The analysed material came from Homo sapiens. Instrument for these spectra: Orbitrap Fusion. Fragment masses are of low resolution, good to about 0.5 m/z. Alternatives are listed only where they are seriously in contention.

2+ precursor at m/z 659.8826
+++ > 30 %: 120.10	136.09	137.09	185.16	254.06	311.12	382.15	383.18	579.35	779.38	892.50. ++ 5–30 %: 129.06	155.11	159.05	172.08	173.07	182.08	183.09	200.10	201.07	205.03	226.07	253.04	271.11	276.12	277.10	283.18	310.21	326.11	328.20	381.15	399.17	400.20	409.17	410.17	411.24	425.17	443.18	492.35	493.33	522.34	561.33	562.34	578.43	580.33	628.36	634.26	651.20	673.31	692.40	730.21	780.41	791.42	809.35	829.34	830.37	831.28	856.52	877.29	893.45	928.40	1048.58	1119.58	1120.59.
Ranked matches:
1. QAAGVISLPVGGNK[+8.0142] (very strong, 99%)
PTMs: a heavy SILAC label on K14
Formula: C51[13C]6H99N15[15N]2O18
Monoisotopic mass: 1317.7496 Da
Intensity explained: 52%
Fragment assignments: y1 155.11, a2 172.08, b2-18 182.08, b2 200.10, b3-18 253.04, b3-17 254.06, b3 271.11, b4-18 310.21, b4-17 311.12, y3 326.11, b4 328.20, y4 383.18, a5 399.17, b5-18 409.17, b5-17 410.17, b5-17 13C 411.24, b6-18 522.34, y6-18 561.33, y6 579.35, y6 13C 580.33, y7 692.40, y8 779.38, y8 13C 780.41, y9 892.50, y9 13C 893.45, y11 1048.58, y12 1119.58, y12 13C 1120.59